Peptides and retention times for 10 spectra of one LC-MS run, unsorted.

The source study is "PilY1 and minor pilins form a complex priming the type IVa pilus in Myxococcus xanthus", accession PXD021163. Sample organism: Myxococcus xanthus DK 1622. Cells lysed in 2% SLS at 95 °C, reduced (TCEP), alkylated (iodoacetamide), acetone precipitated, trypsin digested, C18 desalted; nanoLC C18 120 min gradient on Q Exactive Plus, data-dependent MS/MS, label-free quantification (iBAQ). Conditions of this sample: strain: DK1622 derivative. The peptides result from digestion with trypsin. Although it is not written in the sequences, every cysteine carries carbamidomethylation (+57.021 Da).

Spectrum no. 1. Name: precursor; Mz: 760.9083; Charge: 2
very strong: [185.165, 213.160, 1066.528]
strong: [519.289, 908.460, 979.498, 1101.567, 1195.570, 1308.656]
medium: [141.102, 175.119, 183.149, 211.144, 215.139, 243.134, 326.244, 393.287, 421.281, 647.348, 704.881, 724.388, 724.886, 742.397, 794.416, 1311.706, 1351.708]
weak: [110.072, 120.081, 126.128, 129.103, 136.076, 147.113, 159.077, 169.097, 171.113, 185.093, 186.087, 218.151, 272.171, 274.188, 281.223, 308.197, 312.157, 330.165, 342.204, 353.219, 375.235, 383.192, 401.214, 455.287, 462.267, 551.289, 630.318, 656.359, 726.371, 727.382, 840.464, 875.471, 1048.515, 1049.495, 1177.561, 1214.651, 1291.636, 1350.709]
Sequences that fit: {"LVLESANFQGSTVR": "confident"}
Peak identities: 120.08: imm F | 159.08: int SA | 175.12: y1 | 185.17: a2 | 186.09: int AN | 213.16: b2 | 215.14: int LE-CO | 243.13: int LE | 274.19: y2 | 312.16: int LES-H2O | 326.24: b3 | 330.17: int LES | 342.20: int VLE | 375.24: y3 | 455.29: b4 | 462.27: y4 | 519.29: y5 | 630.32: y6-NH3 | 647.35: y6 | 794.42: y7 | 908.46: y8 | 979.50: y9 | 1048.52: y10-H2O | 1049.50: y10-NH3 | 1066.53: y10 | 1177.56: y11-H2O | 1195.57: y11 | 1291.64: y12-NH3 | 1308.66: y12
Eluted at 52.1 min

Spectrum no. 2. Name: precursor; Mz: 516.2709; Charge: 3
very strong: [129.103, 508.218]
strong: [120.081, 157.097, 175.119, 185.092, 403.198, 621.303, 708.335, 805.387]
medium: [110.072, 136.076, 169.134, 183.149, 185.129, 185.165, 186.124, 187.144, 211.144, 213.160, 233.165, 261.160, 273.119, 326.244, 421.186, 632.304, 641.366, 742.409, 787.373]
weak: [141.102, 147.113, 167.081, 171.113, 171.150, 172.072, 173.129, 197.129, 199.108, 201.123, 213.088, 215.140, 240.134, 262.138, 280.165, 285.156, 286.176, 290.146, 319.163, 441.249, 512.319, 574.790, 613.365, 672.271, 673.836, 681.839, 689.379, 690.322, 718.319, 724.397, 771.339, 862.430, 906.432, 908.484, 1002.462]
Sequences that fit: {"VKGNLETPSLSMDR": "confident"}
Peak identities: 157.10: int PS-CO | 167.08: int PS-H2O | 171.11: int TP-CO | 172.07: int GN | 173.13: int SL-CO | 175.12: y1 | 185.09: int PS | 186.12: int KG | 199.11: int TP | 201.12: int SL | 211.14: b2-NH3 | 273.12: y2-NH3 | 285.16: int GNL | 290.15: y2 | 403.20: y7^2 | 421.19: y3 | 508.22: y4 | 512.32: b5 | 574.79: y10^2 | 613.37: a6 | 621.30: y5 | 641.37: b6 | 690.32: y6-H2O | 708.34: y6 | 724.40: b7-H2O | 742.41: b7 | 787.37: y7-H2O | 805.39: y7 | 906.43: y8 | 908.48: b9-H2O
Eluted at 38.9 min

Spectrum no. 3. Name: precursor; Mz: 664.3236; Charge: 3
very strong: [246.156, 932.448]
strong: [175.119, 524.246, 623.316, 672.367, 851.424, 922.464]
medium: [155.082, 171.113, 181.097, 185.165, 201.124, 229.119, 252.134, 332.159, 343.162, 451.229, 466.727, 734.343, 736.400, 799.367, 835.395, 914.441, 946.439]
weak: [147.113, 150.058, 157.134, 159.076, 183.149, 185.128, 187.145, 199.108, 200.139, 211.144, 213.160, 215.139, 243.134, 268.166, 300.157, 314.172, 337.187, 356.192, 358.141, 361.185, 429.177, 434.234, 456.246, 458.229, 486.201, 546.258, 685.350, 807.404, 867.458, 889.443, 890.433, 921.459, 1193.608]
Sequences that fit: {"GPMEAIEAFLPTAPDFER": "confident"}
Peak identities: 155.08: b2 | 175.12: y1 | 314.17: int EAI | 332.16: y5^2 | 358.14: int PME | 429.18: int PMEA | 451.23: y3 | 466.73: y8^2 | 486.20: b5 | 623.32: y11-H2O^2 | 734.34: y6 | 799.37: b8 | 835.40: y7 | 914.44: y8-H2O | 932.45: y8 | 946.44: b9
Eluted at 112.0 min

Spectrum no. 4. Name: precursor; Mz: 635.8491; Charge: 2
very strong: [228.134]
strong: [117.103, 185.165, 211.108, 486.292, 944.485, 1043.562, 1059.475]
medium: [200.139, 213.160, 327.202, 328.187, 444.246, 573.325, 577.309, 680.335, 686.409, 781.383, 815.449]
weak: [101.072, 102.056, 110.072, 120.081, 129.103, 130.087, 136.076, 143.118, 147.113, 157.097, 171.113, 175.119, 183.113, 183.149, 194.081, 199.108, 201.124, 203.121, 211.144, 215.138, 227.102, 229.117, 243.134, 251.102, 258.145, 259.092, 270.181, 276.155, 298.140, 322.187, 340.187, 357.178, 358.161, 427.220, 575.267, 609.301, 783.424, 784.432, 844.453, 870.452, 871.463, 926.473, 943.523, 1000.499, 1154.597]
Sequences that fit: {"VQVEELSPIEK": "confident"}
Peak identities: 101.07: imm Q | 102.06: imm E | 129.10: y1-H2O | 130.09: y1-NH3 | 147.11: y1 | 183.11: int LS-H2O | 183.15: int PI-CO | 200.14: a2 | 201.12: int LS | 211.11: b2-NH3 | 211.14: int PI | 215.14: int EL-CO | 228.13: b2 | 229.12: int VE | 243.13: int EL | 258.15: y2-H2O | 259.09: int EE | 276.16: y2 | 327.20: b3 | 340.19: int PIE | 357.18: int QVE | 358.16: int VEE | 427.22: int ELSP | 486.29: y4 | 573.33: y5 | 577.31: y10-H2O^2 | 686.41: y6 | 815.45: y7 | 944.49: y8 | 1043.56: y9 | 1154.60: y10-NH3
Eluted at 46.1 min

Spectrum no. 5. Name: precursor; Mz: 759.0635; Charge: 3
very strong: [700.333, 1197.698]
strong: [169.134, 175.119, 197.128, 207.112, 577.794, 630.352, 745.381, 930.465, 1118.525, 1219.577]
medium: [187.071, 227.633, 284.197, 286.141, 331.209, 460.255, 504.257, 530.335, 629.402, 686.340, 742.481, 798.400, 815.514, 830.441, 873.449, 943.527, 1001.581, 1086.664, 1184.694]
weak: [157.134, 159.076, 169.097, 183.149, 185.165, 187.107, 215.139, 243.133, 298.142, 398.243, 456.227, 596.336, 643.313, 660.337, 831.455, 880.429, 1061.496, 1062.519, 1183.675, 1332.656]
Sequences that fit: {"AYGPASLAVILTGMGQDGLEGVR": "confident"}
Peak identities: 175.12: y1 | 207.11: a2 | 284.20: int LAV | 286.14: int DGL | 331.21: y3 | 460.26: y4 | 630.35: y6 | 660.34: b7 | 745.38: y7 | 830.44: b9 | 873.45: y8 | 930.47: y9 | 943.53: b10 | 1061.50: y10 | 1118.53: y11 | 1219.58: y12 | 1332.66: y13
Eluted at 116.6 min

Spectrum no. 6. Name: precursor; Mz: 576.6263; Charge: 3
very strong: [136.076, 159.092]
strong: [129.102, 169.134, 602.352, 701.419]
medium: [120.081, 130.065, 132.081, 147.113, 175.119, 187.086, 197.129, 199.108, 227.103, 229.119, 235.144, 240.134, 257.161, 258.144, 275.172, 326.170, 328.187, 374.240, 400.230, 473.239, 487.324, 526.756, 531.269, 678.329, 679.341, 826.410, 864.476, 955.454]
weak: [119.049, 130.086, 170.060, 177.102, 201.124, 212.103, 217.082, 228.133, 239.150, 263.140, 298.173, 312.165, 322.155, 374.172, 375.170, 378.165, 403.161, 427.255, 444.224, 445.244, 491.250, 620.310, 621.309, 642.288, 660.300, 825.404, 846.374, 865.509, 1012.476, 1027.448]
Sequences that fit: {"EKGFSEWYVDLVQK": "confident"}
Peak identities: 120.08: imm F | 129.10: y1-H2O | 130.09: y1-NH3 | 136.08: imm Y | 147.11: y1 | 159.09: imm W | 201.12: int DL-CO | 217.08: int SE | 228.13: int VQ | 229.12: int DL | 235.14: int YV-CO | 240.13: b2-H2O | 257.16: y2-H2O | 258.14: b2 | 263.14: int YV | 275.17: y2 | 328.19: int VDL | 374.24: y3 | 378.17: int YVD | 403.16: int SEW | 427.26: int VDLV | 444.22: b4-H2O | 487.32: y4 | 491.25: int YVDL | 602.35: y5 | 660.30: b6-H2O | 701.42: y6 | 846.37: b7-H2O | 864.48: y7 | 1027.45: b8
Eluted at 75.2 min

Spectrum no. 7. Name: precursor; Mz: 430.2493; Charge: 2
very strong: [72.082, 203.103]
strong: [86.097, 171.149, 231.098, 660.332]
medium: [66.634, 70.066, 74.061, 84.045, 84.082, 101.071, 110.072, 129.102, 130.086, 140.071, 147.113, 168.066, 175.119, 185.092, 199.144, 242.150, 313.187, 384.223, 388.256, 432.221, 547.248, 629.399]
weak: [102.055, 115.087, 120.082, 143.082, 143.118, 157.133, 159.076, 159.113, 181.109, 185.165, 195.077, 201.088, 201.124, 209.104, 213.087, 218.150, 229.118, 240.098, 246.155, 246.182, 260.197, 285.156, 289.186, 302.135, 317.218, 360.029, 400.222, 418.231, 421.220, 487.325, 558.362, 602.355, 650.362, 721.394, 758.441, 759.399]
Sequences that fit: {"TEAAVAAVK": "confident"}
Peak identities: 72.08: imm V | 74.06: a1 | 84.05: imm E-H2O | 84.08: imm K-NH3 | 102.06: imm E | 129.10: y1-H2O | 130.09: y1-NH3 | 147.11: y1 | 203.10: a2 | 213.09: b2-H2O | 231.10: b2 | 242.15: int AAV | 246.18: y2 | 302.14: b3 | 313.19: int AAVA | 317.22: y3 | 388.26: y4 | 487.33: y5 | 558.36: y6 | 629.40: y7 | 758.44: y8
Eluted at 14.9 min

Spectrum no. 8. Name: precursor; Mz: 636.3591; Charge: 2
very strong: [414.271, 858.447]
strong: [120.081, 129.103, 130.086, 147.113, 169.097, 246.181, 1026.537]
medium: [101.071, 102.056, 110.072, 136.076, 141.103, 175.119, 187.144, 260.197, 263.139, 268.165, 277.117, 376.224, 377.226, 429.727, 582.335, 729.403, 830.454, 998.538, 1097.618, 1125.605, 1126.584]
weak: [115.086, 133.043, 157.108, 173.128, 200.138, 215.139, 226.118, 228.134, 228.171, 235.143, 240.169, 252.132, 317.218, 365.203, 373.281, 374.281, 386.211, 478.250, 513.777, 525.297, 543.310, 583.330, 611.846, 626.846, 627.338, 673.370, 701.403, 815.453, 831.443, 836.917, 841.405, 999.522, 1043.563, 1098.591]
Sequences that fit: {"RASAPVFEPAVK": "confident"}
Peak identities: 102.06: imm E | 120.08: imm F | 129.10: y1-H2O | 130.09: y1-NH3 | 141.10: int AP-CO | 147.11: y1 | 169.10: int AP | 228.17: y2-H2O | 246.18: y2 | 268.17: int APV | 277.12: int FE | 317.22: y3 | 365.20: b7^2 | 386.21: b4 | 414.27: y4 | 429.73: b8^2 | 478.25: b9^2 | 513.78: b10^2 | 543.31: y5 | 582.34: b6 | 729.40: b7 | 830.45: a8 | 858.45: b8 | 998.54: a10 | 1026.54: b10 | 1098.59: y11-NH3 | 1125.61: b11
Eluted at 33.6 min

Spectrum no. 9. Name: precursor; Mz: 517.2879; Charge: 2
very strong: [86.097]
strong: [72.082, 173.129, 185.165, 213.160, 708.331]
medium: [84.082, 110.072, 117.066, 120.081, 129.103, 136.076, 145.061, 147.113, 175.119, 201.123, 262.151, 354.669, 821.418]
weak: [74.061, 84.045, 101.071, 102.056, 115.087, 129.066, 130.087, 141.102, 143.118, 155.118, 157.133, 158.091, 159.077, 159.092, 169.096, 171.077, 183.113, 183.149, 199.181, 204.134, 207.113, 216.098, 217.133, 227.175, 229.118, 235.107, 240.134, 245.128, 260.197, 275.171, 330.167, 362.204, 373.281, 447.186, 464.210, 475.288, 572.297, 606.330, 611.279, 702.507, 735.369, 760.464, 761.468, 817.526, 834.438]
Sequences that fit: {"VLLPFSDSR": "confident"}
Peak identities: 72.08: imm V | 86.10: imm L/I | 120.08: imm F | 158.09: y1-NH3 | 175.12: y1 | 185.17: a2 | 199.18: int LL-CO | 207.11: int FS-CO | 213.16: b2 | 217.13: int PF-CO | 227.18: int LL | 235.11: int FS | 245.13: int PF | 262.15: y2 | 354.67: y6^2 | 447.19: y4-NH3 | 464.21: y4 | 611.28: y5 | 708.33: y6 | 821.42: y7
Looks chimeric with: SLVEMLSAGK [z=2] - 147.11: y1 | 201.12: b2 | 204.13: y2 | 275.17: y3 | 362.20: y4 | 475.29: y5 | 606.33: y6 | 735.37: y7 | 834.44: y8
Eluted at 60.4 min

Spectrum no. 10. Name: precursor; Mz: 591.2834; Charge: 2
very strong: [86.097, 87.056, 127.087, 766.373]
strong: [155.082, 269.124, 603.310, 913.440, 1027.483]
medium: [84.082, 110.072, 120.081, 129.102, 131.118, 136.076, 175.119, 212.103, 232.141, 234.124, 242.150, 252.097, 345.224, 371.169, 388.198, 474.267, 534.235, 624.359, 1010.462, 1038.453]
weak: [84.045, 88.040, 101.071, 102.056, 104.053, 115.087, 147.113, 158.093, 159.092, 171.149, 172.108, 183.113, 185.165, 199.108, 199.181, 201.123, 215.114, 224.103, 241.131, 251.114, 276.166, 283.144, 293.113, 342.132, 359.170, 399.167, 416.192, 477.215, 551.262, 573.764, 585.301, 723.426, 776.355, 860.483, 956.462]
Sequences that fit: {"GPNFYEEIGR": "confident"}
Peak identities: 84.05: imm E-H2O | 86.10: imm L/I | 87.06: imm N | 102.06: imm E | 120.08: imm F | 127.09: a2 | 136.08: imm Y | 155.08: b2 | 158.09: y1-NH3 | 175.12: y1 | 212.10: int PN | 215.11: y2-NH3 | 232.14: y2 | 241.13: a3 | 251.11: b3-H2O | 252.10: b3-NH3 | 269.12: b3 | 293.11: int YE | 345.22: y3 | 359.17: int PNF | 388.20: a4 | 399.17: b4-NH3 | 416.19: b4 | 474.27: y4 | 585.30: y5-H2O | 603.31: y5 | 766.37: y6 | 913.44: y7 | 1010.46: y8-NH3 | 1027.48: y8
Eluted at 50.2 min